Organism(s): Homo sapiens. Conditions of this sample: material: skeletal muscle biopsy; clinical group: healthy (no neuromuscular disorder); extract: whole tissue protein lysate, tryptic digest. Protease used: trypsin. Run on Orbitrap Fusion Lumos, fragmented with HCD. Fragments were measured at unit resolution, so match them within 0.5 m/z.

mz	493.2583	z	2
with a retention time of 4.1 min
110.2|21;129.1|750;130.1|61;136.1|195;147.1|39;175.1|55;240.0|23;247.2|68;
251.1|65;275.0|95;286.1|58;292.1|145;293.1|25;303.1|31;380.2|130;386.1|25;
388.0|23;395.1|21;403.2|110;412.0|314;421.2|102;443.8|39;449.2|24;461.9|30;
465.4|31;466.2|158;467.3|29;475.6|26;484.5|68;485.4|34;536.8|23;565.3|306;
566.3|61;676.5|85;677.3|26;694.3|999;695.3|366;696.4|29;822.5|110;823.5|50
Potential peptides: {"YKEVYQR": "99%"}
Formula: C45H68N12O13
Error: -0.8 ppm
Share of listed intensity explained: 62%
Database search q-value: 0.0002
Organism: Homo sapiens
Precursor neutral mass: 984.502 Da
What each peak is:
y1: 175.1
y2: 303.1
y3: 466.2
y4: 565.3
y5: 694.3
y6: 822.5
y6^2: 412.0
b2: 292.1
b3: 421.2
y2-NH3: 286.1
y3-NH3: 449.2
b2-NH3: 275.0
b3-H2O: 403.2
y3 13C: 467.3
y4 13C: 566.3
y5 13C: 695.3
y6 13C: 823.5